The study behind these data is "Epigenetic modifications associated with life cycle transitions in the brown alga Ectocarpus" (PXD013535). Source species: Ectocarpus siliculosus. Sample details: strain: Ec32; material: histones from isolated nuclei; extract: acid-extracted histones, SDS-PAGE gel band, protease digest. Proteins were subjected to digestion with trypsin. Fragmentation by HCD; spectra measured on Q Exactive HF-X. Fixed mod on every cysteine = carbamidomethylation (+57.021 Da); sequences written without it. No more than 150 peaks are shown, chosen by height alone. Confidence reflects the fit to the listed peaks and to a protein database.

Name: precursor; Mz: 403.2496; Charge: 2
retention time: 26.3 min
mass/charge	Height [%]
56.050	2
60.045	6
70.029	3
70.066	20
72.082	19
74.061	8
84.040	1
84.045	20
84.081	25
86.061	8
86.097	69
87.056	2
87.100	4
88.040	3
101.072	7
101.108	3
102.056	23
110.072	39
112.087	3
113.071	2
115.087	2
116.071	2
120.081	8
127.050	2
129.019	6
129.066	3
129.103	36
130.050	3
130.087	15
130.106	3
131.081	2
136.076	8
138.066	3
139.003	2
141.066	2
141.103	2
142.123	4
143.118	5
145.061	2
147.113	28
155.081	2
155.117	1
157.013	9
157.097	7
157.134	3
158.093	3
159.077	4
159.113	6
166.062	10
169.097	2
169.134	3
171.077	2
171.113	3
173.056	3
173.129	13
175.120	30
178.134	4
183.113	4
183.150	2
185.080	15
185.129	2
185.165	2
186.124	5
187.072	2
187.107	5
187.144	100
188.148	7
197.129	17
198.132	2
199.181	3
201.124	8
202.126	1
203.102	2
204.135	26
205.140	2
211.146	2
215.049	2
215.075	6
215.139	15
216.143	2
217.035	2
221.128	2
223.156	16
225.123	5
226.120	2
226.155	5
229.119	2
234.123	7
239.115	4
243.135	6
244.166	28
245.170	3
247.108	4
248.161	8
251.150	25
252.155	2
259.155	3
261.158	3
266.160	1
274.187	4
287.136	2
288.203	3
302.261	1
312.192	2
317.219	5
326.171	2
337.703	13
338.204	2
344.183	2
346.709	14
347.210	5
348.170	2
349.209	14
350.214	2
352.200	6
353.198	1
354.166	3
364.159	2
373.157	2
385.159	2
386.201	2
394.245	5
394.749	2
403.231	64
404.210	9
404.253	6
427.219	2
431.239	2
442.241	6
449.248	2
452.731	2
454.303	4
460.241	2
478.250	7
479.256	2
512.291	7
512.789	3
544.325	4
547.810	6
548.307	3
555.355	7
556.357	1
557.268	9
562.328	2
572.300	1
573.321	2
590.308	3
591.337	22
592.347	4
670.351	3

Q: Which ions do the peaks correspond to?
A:
y1 +K 147.113
y2 +P 244.166
y4 +PL 454.303
y5 +T 555.355
y6(2+) +H 346.709
b2 +LH 251.150
b3 +T 352.200
b4 +P 449.248
y1-H2O 129.103
y1-NH3 130.087
y2-H2O 226.155
y6-H2O(2+) 337.703
b4-H2O 431.239
b5-H2O 544.325
a2 223.156
p-H2O(2+) 394.245
TPL internal 312.192
P immonium 70.066
T immonium 74.061
K-NH3 immonium 84.081
L/I immonium 86.097
K immonium 101.108
H immonium 110.072
L/I immonium isotope 87.100
y1-H2O isotope 130.106
y2 isotope 245.170
b2 isotope 252.155
y6-H2O(2+) isotope 338.204
y6(2+) isotope 347.210
p-H2O(2+) isotope 394.749
y5 isotope 556.357

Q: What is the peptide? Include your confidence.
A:
  LHTPLPK | very high

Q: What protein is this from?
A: Vanadium-dependent bromoperoxidase (vBPO, D8LTP5), residues 398 to 404.

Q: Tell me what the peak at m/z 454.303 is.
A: The peak at m/z 454.303 is the ion y4, which here means the last 4 residues (PLPK), charge 1+.

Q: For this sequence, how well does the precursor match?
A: m/z (calc) = 403.2502; error = -1.4 ppm.